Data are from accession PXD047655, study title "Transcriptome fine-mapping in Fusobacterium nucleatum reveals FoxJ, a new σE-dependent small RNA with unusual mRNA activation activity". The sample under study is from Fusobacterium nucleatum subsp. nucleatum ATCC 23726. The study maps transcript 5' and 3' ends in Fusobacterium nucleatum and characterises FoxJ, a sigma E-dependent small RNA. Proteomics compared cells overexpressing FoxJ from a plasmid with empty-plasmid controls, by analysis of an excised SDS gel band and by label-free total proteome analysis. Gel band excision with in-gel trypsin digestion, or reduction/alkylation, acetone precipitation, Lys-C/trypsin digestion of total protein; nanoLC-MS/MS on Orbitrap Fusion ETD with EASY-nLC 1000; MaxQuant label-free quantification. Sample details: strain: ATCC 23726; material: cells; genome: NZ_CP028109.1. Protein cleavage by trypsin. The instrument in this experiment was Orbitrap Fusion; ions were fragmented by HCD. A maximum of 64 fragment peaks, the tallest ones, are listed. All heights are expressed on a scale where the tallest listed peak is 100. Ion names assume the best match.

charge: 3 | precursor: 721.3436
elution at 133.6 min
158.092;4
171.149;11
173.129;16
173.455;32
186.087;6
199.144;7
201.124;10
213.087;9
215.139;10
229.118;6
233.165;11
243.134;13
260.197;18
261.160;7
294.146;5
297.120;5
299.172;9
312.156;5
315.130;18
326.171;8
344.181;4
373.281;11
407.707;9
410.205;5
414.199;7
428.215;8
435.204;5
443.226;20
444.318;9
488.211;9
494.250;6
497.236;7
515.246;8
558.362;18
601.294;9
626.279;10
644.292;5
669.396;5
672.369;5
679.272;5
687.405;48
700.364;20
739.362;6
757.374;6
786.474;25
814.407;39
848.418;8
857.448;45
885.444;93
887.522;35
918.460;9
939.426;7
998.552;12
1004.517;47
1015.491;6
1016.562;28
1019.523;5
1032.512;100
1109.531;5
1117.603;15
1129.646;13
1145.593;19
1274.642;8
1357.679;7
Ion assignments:
435.204 → y3
679.272 → y5
939.426 → y7
1109.531 → y9
158.092 → y1-NH3
1015.491 → y18-NH3++
First choice: DAFYSDAVAIGIFLEDMER (0.60)
Neutral mass: 2161.009 Da